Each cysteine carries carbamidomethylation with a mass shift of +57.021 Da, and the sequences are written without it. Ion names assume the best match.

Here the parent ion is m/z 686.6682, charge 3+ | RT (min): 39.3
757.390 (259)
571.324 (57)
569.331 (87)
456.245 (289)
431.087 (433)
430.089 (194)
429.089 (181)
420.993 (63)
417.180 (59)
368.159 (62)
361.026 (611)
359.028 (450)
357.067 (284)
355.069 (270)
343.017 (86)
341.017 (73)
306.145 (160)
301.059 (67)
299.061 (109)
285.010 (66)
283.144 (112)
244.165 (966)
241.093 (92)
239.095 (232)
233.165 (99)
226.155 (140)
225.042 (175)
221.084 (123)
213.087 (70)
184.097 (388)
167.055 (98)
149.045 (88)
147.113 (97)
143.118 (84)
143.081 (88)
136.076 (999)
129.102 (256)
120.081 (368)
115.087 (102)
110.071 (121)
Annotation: 147.113 (y1 +K); 244.165 (y2 +P); 456.245 (y4 +PD); 569.331 (y5 +L); 757.390 (y7 +GM); 143.081 (b2 +AA); 306.145 (b3 +Y); 129.102 (y1-H2O); 226.155 (y2-H2O); 115.087 (a2); 368.159 (internal YFG); 417.180 (internal K[Succinyl]GM); 120.081 (imm(F)); 136.076 (imm(Y))
Rank 1: AAYFGIYDTAK[Succinyl]GMLPDPK 0.90
Elemental formula: C95H140N20O29S
Precursor mass error: +0.6 ppm
Matched intensity: 46%
Backbone bonds with an ion: 7 of 17
Protein match: ADP/ATP translocase 2 (Slc25a5, P51881)
Taxon: Mus musculus
Observed mass: 2056.983 Da
Order taken from the database: F4-K11, G12-M13, P15-D16

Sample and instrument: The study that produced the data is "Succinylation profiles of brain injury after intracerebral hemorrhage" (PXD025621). Biological source: Mus musculus. Proteins were digested with trypsin. Fragment spectra were generated by HCD and measured on Q Exactive HF.